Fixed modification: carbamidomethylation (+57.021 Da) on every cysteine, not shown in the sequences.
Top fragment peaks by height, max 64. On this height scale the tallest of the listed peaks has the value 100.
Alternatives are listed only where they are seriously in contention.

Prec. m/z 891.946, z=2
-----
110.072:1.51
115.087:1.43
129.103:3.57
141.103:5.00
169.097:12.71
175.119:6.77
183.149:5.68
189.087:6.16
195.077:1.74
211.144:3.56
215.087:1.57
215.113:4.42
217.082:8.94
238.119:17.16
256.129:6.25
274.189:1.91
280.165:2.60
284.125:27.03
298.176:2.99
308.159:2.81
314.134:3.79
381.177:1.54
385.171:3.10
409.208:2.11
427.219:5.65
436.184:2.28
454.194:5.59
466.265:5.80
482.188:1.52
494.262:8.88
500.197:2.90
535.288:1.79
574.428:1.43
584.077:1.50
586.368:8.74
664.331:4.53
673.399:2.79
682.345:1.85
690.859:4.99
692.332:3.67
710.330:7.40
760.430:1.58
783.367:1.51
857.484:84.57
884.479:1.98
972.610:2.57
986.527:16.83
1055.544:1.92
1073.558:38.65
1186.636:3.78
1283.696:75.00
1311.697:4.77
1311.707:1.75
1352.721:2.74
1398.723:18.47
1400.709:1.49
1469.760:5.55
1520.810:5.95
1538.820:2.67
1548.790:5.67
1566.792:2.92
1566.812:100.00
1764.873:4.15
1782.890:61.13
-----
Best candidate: SEPAS(+27.99)PISEPSSPSKVR
Est. probability: 90%
Other contenders: none in contention
PTMs: formylation on S5; Chemical formula: C75H123N21O29; Monoisotopic mass: 1781.8796 Da; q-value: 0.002; From protein: Uncharacterized protein (LOC100827723, I1IQE0); Position in protein: 84-100; Species: Brachypodium distachyon
Assigned peaks:
-----
110.072:1.51 "unknown"
115.087:1.43 "unknown"
129.103:3.57 "unknown"
141.103:5.00 "internal PA-28"
169.097:12.71 "internal PA"
175.119:6.77 "y1"
183.149:5.68 "internal PI-28"
189.087:6.16 "a2"
195.077:1.74 "unknown"
211.144:3.56 "internal PI"
215.087:1.57 "unknown"
215.113:4.42 "unknown"
217.082:8.94 "b2"
238.119:17.16 "unknown"
256.129:6.25 "unknown"
274.189:1.91 "y2"
280.165:2.60 "internal PIS-18"
284.125:27.03 "internal PAS(+27.99)"
298.176:2.99 "internal PIS"
308.159:2.81 "unknown"
314.134:3.79 "b3"
381.177:1.54 "internal PAS(+27.99)P"
385.171:3.10 "b4"
409.208:2.11 "unknown"
427.219:5.65 "internal PISE"
436.184:2.28 "unknown"
454.194:5.59 "unknown"
466.265:5.80 "unknown"
482.188:1.52 "b5-18"
494.262:8.88 "internal PAS(+27.99)PI"
500.197:2.90 "b5"
535.288:1.79 "unknown"
574.428:1.43 "unknown"
584.077:1.50 "unknown"
586.368:8.74 "y5"
664.331:4.53 "unknown"
673.399:2.79 "y6"
682.345:1.85 "a7"
690.859:4.99 "y13-18(2+)"
692.332:3.67 "b7-18"
710.330:7.40 "b7"
760.430:1.58 "y7"
783.367:1.51 "unknown"
857.484:84.57 "y8"
884.479:1.98 "unknown"
972.610:2.57 "unknown"
986.527:16.83 "y9"
1055.544:1.92 "y10-18"
1073.558:38.65 "y10"
1186.636:3.78 "y11"
1283.696:75.00 "y12"
1311.697:4.77 "unknown"
1311.707:1.75 "unknown"
1352.721:2.74 "unknown"
1398.723:18.47 "y13"
1400.709:1.49 "unknown"
1469.760:5.55 "y14"
1520.810:5.95 "unknown"
1538.820:2.67 "unknown"
1548.790:5.67 "y15-18"
1566.792:2.92 "unknown"
1566.812:100.00 "y15"
1764.873:4.15 "unknown"
1782.890:61.13 "precursor"
-----

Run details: The specimen is from Brachypodium distachyon. Recorded for this sample: material: leaf; health: healthy; extract: co-immunoprecipitation eluate, in-gel trypsin digest. The peptides come from proteins digested with trypsin. Run on Q Exactive HF. Fragment m/z values are singly charged equivalents where a charge could be assigned, and as recorded otherwise.